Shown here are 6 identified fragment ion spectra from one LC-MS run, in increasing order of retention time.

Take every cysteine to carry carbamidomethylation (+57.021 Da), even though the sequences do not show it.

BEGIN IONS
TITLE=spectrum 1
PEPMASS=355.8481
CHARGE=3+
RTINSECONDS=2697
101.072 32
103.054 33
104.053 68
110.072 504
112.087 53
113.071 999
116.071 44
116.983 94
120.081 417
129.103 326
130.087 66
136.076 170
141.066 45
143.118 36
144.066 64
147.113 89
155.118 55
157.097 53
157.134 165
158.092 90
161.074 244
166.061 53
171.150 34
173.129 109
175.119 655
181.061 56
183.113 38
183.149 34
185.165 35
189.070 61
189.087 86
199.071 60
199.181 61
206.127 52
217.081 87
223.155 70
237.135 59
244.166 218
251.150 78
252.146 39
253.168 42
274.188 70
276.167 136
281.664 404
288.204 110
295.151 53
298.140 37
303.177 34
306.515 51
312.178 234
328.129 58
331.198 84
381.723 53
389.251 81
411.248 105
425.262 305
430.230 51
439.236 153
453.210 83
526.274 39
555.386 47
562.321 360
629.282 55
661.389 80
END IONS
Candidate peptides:
* GMDTVHIHR, probability 99%
Modifications: none
Taxon: Homo sapiens
Stretches of unproven order: G1-M2
Assignments: 175.119 = y1, 110.072 = immonium H, 281.664 = y4^2+, 562.321 = y4, 425.262 = y3, 161.074 = a2, 312.178 = y2, 439.236 = y7^2+, 158.092 = y1-17, 217.081 = DT internal, 189.087 = DT-28 internal, 331.198 = y5^2+, 453.210 = DTVH internal, 661.389 = y5, 251.150 = HI internal, 223.155 = HI-28 internal, 104.053 = immonium M, 189.070 = b2, 199.071 = DT-18 internal, 237.135 = VH internal, 112.087 = immonium R-17, 381.723 = y6^2+, 295.151 = y2-17, 430.230 = y7-18^2+

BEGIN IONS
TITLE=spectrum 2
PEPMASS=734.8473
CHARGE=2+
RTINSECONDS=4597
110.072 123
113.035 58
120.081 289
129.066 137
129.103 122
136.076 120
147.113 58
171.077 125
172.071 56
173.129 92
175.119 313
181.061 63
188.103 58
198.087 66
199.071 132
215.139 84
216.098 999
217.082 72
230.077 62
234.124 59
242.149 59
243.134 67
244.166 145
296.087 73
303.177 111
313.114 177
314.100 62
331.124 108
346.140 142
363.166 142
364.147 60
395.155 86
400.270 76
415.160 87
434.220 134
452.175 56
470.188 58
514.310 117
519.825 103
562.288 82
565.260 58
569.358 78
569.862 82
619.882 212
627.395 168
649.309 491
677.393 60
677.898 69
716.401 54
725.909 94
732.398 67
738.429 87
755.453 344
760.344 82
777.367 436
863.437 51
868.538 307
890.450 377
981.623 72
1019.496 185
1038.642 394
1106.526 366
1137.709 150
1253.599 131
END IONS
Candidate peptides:
* TNFSELQSQMQR, probability 99%
Modifications: none
Taxon: Homo sapiens
Stretches of unproven order: T1-N2, S8-Q9
Assignments: 216.098 = b2, 649.309 = y5, 777.367 = y6, 890.450 = y7, 1106.526 = y9, 175.119 = y1, 120.081 = immonium F, 1019.496 = y8, 363.166 = b3, 346.140 = b3-17, 434.220 = y3, 199.071 = b2-17, 1253.599 = y10, 303.177 = y2, 215.139 = EL-28 internal, 760.344 = y6-17, 217.082 = SE internal, 243.134 = EL internal, 198.087 = b2-18, 364.147 = FSE internal, 242.149 = LQ internal, 188.103 = a2

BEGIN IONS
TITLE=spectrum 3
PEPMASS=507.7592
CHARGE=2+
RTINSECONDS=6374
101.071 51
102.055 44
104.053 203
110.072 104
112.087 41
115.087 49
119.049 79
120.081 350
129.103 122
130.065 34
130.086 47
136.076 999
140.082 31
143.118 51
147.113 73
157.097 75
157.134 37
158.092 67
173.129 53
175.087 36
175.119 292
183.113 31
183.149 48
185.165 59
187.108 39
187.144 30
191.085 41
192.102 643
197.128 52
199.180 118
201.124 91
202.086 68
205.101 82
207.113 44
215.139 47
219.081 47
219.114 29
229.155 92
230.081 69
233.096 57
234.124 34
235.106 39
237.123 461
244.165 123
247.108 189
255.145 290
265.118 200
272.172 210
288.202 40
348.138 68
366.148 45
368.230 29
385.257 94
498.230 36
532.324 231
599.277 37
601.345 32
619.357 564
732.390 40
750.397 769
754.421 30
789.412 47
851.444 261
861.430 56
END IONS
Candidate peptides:
* YTMSFLPR, probability 99%
Modifications: none
Stretches of unproven order: none
Assignments: 136.076 = immonium Y, 750.397 = y6, 619.357 = y5, 237.123 = a2, 120.081 = immonium F, 175.119 = y1, 255.145 = y2-17, 851.444 = y7, 532.324 = y4, 272.172 = y2, 104.053 = immonium M, 265.118 = b2, 247.108 = b2-18, 385.257 = y3, 205.101 = TM-28 internal, 348.138 = MSF-18 internal, 158.092 = y1-17, 233.096 = TM internal, 219.081 = MS internal, 366.148 = MSF internal, 207.113 = SF-28 internal, 191.085 = MS-28 internal, 112.087 = immonium R-17, 732.390 = y6-18, 235.106 = SF internal, 601.345 = y5-18, 368.230 = y3-17

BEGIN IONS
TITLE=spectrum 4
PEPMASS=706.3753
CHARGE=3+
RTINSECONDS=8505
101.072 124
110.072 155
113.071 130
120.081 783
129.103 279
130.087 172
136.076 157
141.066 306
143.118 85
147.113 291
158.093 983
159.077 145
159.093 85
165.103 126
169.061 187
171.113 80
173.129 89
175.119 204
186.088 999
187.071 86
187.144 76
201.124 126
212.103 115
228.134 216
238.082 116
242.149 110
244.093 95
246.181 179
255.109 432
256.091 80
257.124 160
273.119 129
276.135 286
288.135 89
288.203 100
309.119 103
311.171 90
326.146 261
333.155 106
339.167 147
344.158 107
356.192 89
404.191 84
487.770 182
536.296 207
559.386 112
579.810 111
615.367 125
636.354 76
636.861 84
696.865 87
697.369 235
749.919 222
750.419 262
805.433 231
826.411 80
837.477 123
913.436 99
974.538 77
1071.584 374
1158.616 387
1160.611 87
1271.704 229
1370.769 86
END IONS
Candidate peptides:
* NASAFQGAVISPHYDSLLVK, probability 99%
Modifications: none
Taxon: Homo sapiens
Stretches of unproven order: N1-A2, F5-Q6, G7-A8, Y14-D15, S16-L18
Assignments: 186.088 = b2, 158.093 = a2, 120.081 = immonium F, 255.109 = b3-18, 1158.616 = y10, 1071.584 = y9, 141.066 = AS-18 internal, 147.113 = y1, 276.135 = FQ internal, 129.103 = y1-18, 750.419 = y14^2+ isotope, 326.146 = b4-18, 805.433 = y15-17^2+, 1271.704 = y11, 749.919 = y14^2+, 228.134 = GAV internal, 536.296 = y9^2+, 169.061 = b2-17, 487.770 = y8^2+, 246.181 = y2, 130.087 = y1-17, 257.124 = QGA internal, 136.076 = immonium Y, 110.072 = immonium H, 159.077 = AS internal, 273.119 = b3, 201.124 = IS internal, 101.072 = immonium Q, 837.477 = y7, 559.386 = y5, 579.810 = y10^2+, 344.158 = b4, 333.155 = FQG internal, 356.192 = QGAV internal, 173.129 = IS-28 internal, 1370.769 = y12, 143.118 = AV-28 internal, 636.861 = y11^2+ isotope, 404.191 = AFQG internal, 256.091 = b3-17, 171.113 = AV internal, 974.538 = y8, 636.354 = y11^2+

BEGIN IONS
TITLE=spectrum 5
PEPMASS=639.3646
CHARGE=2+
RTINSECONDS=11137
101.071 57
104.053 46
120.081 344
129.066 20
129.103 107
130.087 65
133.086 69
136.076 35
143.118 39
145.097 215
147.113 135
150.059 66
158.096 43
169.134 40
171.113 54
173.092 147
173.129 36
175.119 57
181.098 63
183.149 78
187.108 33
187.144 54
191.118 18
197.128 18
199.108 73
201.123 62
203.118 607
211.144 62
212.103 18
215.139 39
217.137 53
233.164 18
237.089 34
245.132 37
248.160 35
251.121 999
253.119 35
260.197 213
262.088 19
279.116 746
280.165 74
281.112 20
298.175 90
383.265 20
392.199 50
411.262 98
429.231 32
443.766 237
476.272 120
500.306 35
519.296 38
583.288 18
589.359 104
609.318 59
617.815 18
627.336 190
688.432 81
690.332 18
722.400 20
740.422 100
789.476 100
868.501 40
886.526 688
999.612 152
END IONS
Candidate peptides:
* FMLPTVITDIK, probability 99%
Modifications: none
Taxon: Homo sapiens
Stretches of unproven order: F1-M2, T8-D9
Assignments: 251.121 = a2, 279.116 = b2, 886.526 = y8, 120.081 = immonium F, 443.766 = y8^2+, 260.197 = y2, 627.336 = PTVITD internal, 999.612 = y9, 147.113 = y1, 476.272 = y4, 129.103 = y1-18, 589.359 = y5, 789.476 = y7, 411.262 = LPTV internal, 298.175 = PTV internal, 688.432 = y6, 183.149 = LP-28 internal, 280.165 = PTV-18 internal, 199.108 = PT internal, 130.087 = y1-17, 181.098 = PT-18 internal, 211.144 = LP internal, 201.123 = TV internal, 187.144 = IT-28 internal, 171.113 = PT-28 internal, 217.137 = ML-28 internal, 392.199 = b3, 104.053 = immonium M, 215.139 = IT internal, 245.132 = ML internal, 173.129 = TV-28 internal, 500.306 = y9^2+, 197.128 = IT-18 internal

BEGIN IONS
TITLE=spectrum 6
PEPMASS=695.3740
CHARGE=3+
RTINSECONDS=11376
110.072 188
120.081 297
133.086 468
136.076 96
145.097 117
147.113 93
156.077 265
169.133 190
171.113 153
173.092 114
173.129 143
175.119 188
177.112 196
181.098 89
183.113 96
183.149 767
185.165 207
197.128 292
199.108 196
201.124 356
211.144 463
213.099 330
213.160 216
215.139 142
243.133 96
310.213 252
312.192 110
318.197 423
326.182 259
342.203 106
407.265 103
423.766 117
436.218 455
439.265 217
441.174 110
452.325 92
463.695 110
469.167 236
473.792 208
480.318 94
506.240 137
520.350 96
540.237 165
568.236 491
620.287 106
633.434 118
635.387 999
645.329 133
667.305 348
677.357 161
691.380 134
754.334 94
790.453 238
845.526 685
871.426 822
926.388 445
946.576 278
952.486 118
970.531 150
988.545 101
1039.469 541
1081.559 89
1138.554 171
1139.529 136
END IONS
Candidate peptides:
* SDEHVVSGN[Deamidated]LVTPLPVILGH, probability 99%
Modifications: deamidation on N9
Taxon: Homo sapiens
Stretches of unproven order: S1-H4, G8-N9, P13-L14, P15-V16
Assignments: 635.387 = y6, 183.149 = PL-28 internal, 845.526 = y8, 1039.469 = b10, 568.236 = b5, 211.144 = PL internal, 926.388 = b9, 318.197 = y6^2+, 201.124 = VT internal, 667.305 = b6, 213.099 = y2, 197.128 = PV internal, 946.576 = y9, 156.077 = y1, 326.182 = y3, 310.213 = LPV internal, 469.167 = b4, 439.265 = y4, 213.160 = LV internal, 473.792 = y9^2+, 185.165 = LV-28 internal, 199.108 = TP internal, 169.133 = PV-28 internal, 110.072 = immonium H, 171.113 = LG internal, 173.129 = VT-28 internal, 633.434 = PLPVIL internal, 441.174 = a4, 312.192 = TPL internal, 463.695 = b9^2+, 407.265 = PLPV internal, 520.350 = PLPVI internal, 183.113 = VT-18 internal, 480.318 = PVILG internal, 754.334 = b7, 181.098 = TP-18 internal

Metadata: Sampled organism(s): Homo sapiens. Frag. method: HCD.